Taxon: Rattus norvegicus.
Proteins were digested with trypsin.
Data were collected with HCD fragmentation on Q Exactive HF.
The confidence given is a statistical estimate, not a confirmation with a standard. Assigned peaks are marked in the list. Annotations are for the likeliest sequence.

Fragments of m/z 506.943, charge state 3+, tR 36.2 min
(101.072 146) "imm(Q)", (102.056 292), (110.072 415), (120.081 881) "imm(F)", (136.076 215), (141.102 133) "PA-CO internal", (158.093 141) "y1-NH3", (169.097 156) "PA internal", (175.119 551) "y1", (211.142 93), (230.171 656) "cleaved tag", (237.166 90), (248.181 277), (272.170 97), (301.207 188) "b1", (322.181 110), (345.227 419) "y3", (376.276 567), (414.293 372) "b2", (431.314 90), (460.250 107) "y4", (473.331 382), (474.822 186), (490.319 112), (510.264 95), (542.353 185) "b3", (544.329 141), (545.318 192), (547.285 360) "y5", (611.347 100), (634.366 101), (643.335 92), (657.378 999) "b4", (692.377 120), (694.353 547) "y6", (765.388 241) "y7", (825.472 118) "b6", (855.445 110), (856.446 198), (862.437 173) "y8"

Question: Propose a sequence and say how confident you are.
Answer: [TMT6plex]-AIQDPAFSDGIR
Match probability: 0.99
Other candidates: none

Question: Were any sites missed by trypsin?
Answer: None.

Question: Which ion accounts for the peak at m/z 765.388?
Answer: m/z 765.388 is due to y7, that is, the last 7 residues (AFSDGIR), charge 1+.

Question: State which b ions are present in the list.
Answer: b1, b2, b3, b4 and b6.

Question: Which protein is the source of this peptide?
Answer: E3 ubiquitin-protein ligase HUWE1 (Huwe1, P51593), residues 594 to 605; it is shared, with other genes numbering 1.